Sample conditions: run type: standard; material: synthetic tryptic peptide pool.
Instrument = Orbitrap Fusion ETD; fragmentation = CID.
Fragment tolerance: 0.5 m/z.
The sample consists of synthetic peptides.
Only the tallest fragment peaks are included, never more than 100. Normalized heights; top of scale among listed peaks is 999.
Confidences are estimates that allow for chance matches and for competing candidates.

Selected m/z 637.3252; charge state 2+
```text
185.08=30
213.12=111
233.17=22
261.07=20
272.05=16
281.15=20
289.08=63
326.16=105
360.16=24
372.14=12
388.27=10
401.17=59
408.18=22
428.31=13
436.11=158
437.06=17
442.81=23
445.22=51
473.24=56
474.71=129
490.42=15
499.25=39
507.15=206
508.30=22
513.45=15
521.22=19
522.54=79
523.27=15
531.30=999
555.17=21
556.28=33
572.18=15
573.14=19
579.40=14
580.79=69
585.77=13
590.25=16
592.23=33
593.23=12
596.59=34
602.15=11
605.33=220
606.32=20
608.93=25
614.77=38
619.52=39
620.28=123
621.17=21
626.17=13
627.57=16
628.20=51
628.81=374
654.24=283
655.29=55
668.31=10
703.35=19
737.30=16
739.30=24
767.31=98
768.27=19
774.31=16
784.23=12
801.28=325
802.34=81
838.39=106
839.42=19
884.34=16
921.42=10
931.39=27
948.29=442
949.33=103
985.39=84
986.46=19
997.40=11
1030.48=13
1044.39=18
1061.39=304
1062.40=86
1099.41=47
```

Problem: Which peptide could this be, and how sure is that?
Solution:
- LVLFM(+15.99)FAM(+15.99)NR	secure, 99%

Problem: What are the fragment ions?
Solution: 185.08 a2, 213.12 b2, 289.08 y2, 326.16 b3, 401.17 y6(2+), 436.11 y3, 437.06 y3 M+1, 445.22 a4, 473.24 b4, 474.71 y7(2+), 507.15 y4, 508.30 y4 M+1, 531.30 y8(2+), 580.79 y9(2+), 592.23 a5, 620.28 b5, 621.17 b5 M+1, 628.20 p-H2O(2+), 654.24 y5, 655.29 y5 M+1, 739.30 a6, 767.31 b6, 768.27 b6 M+1, 801.28 y6, 802.34 y6 M+1, 838.39 b7, 839.42 b7 M+1, 931.39 y7-NH3, 948.29 y7, 949.33 y7 M+1, 985.39 b8, 986.46 b8 M+1, 1061.39 y8, 1062.40 y8 M+1, 1099.41 b9

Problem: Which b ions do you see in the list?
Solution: b2, b3, b4, b5, b6, b7, b8 and b9.